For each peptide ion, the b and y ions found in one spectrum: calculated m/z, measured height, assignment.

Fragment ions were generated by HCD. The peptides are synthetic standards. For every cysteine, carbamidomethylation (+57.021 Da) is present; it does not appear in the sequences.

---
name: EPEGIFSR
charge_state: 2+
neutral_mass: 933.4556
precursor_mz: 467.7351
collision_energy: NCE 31
mzs: [175.119, 227.103, 262.151, 403.214, 409.219, 522.303, 579.325, 708.367, 805.420]
intensities: [12, 2, 27, 6, 100, 12, 44, 33, 2]
assignment: ["y(1)", "b(2)", "y(2)", "y(7)(2+)", "y(3)", "y(4)", "y(5)", "y(6)", "y(7)"]

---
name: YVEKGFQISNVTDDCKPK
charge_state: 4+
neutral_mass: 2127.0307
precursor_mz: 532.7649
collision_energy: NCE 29
mzs: [147.113, 244.166, 263.139, 266.649, 324.163, 372.261, 381.676, 392.182, 426.716, 432.200, 481.734, 483.258, 520.277, 526.774, 532.291, 538.756, 577.298, 579.626, 582.272, 583.796, 622.640, 633.330, 638.814, 647.318, 655.663, 724.366, 762.345, 804.888, 852.425, 863.393, 962.461]
intensities: [15, 46, 55, 17, 12, 11, 16, 9, 27, 43, 21, 24, 10, 13, 74, 38, 10, 14, 87, 18, 72, 19, 50, 36, 55, 11, 85, 22, 33, 100, 16]
assignment: ["y(1)", "y(2)", "b(2)", "y(4)(2+)", "y(5)(2+)", "y(3)", "y(6)(2+)", "b(3)", "b(7)(2+)", "y(7)(2+)", "y(8)(2+)", "b(8)(2+)", "b(4)", "b(9)(2+)", "y(4)", "y(9)(2+)", "b(5)", "y(15)(3+)", "y(10)(2+)", "b(10)(2+)", "y(16)(3+)", "b(11)(2+)", "y(11)(2+)", "y(5)", "y(17)(3+)", "b(6)", "y(6)", "y(14)(2+)", "b(7)", "y(7)", "y(8)"]

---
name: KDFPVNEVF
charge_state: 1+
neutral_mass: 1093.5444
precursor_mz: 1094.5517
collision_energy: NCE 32
mzs: [244.129, 391.198, 488.250, 587.319, 701.362, 704.361, 830.404, 851.430, 929.473]
intensities: [20, 71, 16, 89, 27, 79, 100, 29, 90]
assignment: ["b(2)", "b(3)", "b(4)", "b(5)", "b(6)", "y(6)", "b(7)", "y(7)", "b(8)"]

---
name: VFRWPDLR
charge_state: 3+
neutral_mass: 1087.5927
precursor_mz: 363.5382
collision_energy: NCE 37
mzs: [175.119, 247.144, 250.645, 288.203, 403.230, 421.735, 495.269, 500.283, 686.362]
intensities: [31, 1, 1, 100, 7, 1, 3, 9, 6]
assignment: ["y(1)", "b(2)", "y(4)(2+)", "y(2)", "y(3)", "y(6)(2+)", "y(7)(2+)", "y(4)", "y(5)"]

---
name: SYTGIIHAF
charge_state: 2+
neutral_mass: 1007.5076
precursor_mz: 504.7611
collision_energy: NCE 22
mzs: [166.086, 237.123, 251.103, 352.150, 374.182, 379.713, 409.172, 422.222, 461.245, 487.266, 600.350, 657.372, 758.420, 772.399, 843.436, 921.483]
intensities: [7, 4, 40, 12, 10, 12, 2, 1, 4, 14, 5, 33, 100, 1, 2, 1]
assignment: ["y(1)", "y(2)", "b(2)", "b(3)", "y(3)", "y(7)(2+)", "b(4)", "b(8)(2+)", "y(8)(2+)", "y(4)", "y(5)", "y(6)", "y(7)", "b(7)", "b(8)", "y(8)"]

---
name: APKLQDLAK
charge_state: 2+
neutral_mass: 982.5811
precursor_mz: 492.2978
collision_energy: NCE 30
mzs: [147.113, 169.097, 218.150, 297.192, 327.184, 331.234, 383.727, 408.253, 410.276, 446.261, 456.779, 538.335, 574.320, 653.362, 687.404, 766.446, 815.499, 837.483, 912.551]
intensities: [19, 14, 10, 7, 2, 15, 1, 29, 6, 5, 100, 2, 13, 10, 45, 10, 35, 7, 6]
assignment: ["y(1)", "b(2)", "y(2)", "b(3)", "b(6)(2+)", "y(3)", "b(7)(2+)", "y(7)(2+)", "b(4)", "y(4)", "y(8)(2+)", "b(5)", "y(5)", "b(6)", "y(6)", "b(7)", "y(7)", "b(8)", "y(8)"]

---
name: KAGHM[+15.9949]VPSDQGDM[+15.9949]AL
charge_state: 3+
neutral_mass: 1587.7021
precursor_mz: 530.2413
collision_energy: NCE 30
mzs: [132.102, 200.139, 203.139, 271.131, 320.665, 350.174, 369.192, 394.220, 412.708, 470.221, 534.251, 541.255, 562.761, 620.275, 640.324, 693.792, 729.311, 824.408, 939.435, 949.393, 1067.494, 1124.515, 1239.542]
intensities: [44, 1, 27, 7, 15, 3, 3, 5, 4, 14, 17, 5, 10, 100, 24, 75, 34, 1, 5, 1, 3, 1, 1]
assignment: ["y(1)", "b(2)", "y(2)", "b(5)(2+)", "b(6)(2+)", "y(3)", "b(7)(2+)", "b(4)", "b(8)(2+)", "b(9)(2+)", "b(10)(2+)", "b(5)", "b(11)(2+)", "b(12)(2+)", "b(6)", "b(13)(2+)", "b(14)(2+)", "b(8)", "b(9)", "y(9)", "b(10)", "b(11)", "b(12)"]

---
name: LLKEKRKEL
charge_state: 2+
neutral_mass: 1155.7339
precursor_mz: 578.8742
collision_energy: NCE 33
mzs: [448.806, 465.790, 513.327, 522.332, 673.436, 802.478, 930.573]
intensities: [20, 100, 44, 94, 29, 41, 62]
assignment: ["b(7)(2+)", "y(7)(2+)", "b(8)(2+)", "y(8)(2+)", "y(5)", "y(6)", "y(7)"]

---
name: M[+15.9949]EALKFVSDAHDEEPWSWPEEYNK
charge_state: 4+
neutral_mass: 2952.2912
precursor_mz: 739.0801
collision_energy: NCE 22
mzs: [147.113, 261.156, 277.085, 390.182, 424.219, 461.206, 483.222, 526.738, 540.240, 553.262, 572.591, 634.617, 663.628, 668.304, 682.304, 745.335, 779.357, 809.856, 858.383, 936.403, 951.422, 965.436, 994.938, 1052.468, 1087.978, 1618.705]
intensities: [2, 2, 1, 62, 2, 1, 17, 3, 2, 3, 5, 7, 7, 3, 7, 2, 100, 21, 13, 3, 18, 12, 31, 10, 9, 1]
assignment: ["y(1)", "y(2)", "b(2)", "y(6)(2+)", "y(3)", "b(4)", "y(7)(2+)", "y(8)(2+)", "b(14)(3+)", "y(4)", "b(15)(3+)", "b(16)(3+)", "b(17)(3+)", "y(10)(2+)", "y(5)", "b(13)(2+)", "y(6)", "b(14)(2+)", "b(15)(2+)", "b(23)(3+)", "b(16)(2+)", "y(7)", "b(17)(2+)", "y(8)", "b(18)(2+)", "b(14)"]